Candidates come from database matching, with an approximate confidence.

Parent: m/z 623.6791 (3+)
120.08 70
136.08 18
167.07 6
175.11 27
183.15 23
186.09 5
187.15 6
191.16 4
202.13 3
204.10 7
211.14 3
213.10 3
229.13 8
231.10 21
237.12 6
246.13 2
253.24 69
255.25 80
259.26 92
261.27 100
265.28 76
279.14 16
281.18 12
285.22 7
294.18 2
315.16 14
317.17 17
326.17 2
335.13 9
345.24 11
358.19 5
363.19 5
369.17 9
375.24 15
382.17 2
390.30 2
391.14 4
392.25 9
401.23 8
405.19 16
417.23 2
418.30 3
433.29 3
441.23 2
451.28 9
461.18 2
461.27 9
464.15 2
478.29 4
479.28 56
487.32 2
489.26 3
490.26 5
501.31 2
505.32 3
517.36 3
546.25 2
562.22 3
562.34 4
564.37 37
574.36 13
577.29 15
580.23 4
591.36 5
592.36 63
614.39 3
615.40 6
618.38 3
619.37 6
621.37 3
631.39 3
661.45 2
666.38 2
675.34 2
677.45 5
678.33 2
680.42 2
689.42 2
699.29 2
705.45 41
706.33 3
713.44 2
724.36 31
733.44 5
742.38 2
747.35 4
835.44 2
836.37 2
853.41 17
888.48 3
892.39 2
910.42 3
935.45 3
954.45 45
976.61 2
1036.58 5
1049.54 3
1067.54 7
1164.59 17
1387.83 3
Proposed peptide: [TMTpro]-SSILPITEFSDISR (prob. 99%)
Bonds covered: 11 of 13
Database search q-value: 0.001
Measured neutral mass: 1868.015 Da
Interpreted peaks:
imm(F): 120.08
y4-NH3²⁺: 237.12
y3: 375.24
b1: 392.25
internal PITE: 441.23
a2: 451.28
b2-H2O: 461.27
b2: 479.28
y4: 490.26
a3: 564.37
y5: 577.29
b3: 592.36
internal PITEFS: 675.34
a4: 677.45
b4: 705.45
y6: 724.36
y7-NH3: 836.37
y7: 853.41
y8: 954.45
y9: 1067.54
y10: 1164.59

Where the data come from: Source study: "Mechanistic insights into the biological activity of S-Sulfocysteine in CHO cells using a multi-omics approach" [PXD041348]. The sample was prepared from Cricetulus griseus. Recorded for this sample: run type: fraction series; strain: CHO-K1 GS; material: cells; extract: tryptic peptides, high pH reversed-phase fraction; fraction: fraction 3. The proteins were cleaved with trypsin. Data were collected on timsTOF Pro.